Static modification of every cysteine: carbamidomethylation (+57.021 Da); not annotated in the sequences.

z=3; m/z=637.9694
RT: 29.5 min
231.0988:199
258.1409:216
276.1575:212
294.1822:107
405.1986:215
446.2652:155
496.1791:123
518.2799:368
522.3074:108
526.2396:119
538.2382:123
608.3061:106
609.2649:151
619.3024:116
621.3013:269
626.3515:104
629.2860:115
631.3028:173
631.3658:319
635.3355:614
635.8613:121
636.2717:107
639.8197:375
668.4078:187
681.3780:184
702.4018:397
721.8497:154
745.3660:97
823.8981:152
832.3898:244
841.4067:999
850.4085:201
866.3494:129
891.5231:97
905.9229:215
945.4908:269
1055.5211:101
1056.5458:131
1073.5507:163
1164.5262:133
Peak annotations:
y2	276.1575
y3	405.1986
y4	518.2799
y5	631.3658
y6	702.4018
y8	945.4908
y9	1073.5507
y14^2	841.4067
y15^2	905.9229
b2	231.0988
y2-H2O	258.1409
y9-H2O	1055.5211
y14-H2O^2	832.3898
internal NEDH	496.1791
Proposed peptide: TENEDHIQNEALLEEK (confidence 99%)
PTMs: none
Formula: C79H126N22O33
Precursor error: +0.3 ppm
Cleavages seen: 9 of 15
Residues the ladder does not order: N3-I7, N9-E10, E15-K16

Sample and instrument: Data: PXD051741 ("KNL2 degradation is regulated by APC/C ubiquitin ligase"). The material is from Arabidopsis thaliana. The protease here was trypsin. Instrument for these spectra: maXis.